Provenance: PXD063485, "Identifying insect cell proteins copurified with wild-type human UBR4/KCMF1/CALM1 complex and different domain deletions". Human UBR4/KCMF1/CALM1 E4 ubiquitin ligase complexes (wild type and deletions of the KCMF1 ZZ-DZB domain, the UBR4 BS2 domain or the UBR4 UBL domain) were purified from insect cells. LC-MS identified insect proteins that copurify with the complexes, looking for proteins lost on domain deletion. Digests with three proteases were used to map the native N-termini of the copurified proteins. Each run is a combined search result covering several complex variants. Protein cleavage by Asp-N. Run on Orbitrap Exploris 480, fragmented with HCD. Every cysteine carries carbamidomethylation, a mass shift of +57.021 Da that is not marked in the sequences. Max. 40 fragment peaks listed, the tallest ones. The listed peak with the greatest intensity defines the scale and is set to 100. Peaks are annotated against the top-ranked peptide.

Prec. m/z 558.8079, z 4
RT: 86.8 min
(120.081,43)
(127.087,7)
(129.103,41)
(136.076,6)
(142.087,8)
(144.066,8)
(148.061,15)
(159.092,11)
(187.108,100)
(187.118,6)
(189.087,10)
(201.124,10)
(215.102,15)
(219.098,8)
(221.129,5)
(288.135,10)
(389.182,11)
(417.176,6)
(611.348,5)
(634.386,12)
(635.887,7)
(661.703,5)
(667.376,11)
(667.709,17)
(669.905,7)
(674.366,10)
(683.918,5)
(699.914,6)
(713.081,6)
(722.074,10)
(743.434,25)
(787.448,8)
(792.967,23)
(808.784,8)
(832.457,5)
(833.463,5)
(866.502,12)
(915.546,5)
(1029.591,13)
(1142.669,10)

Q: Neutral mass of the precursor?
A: 2231.202 Da, which is the difference m/z − 1.00728 multiplied by 4.

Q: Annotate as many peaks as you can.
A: 148.061 y1 +E, 219.098 y2 +A, 674.366 y5 +RWI, 787.448 y6 +I, 915.546 y7 +K, 1029.591 y8 +N, 1142.669 y9 +I, 635.887 y10²⁺ +K, 699.914 y11²⁺ +Q, 743.434 y12²⁺ +S, 792.967 y13²⁺ +V, 866.502 y14²⁺ +F, 215.102 b2 +DV, 187.108 a2, 120.081 immonium F, 159.092 immonium W

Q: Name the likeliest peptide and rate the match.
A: DVQGTFVSQKINKIRWIAE
Estimated probability: 99%

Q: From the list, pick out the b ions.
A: b2.

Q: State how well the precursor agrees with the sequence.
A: Calculated m/z 558.8088 implies an error of -1.7 ppm.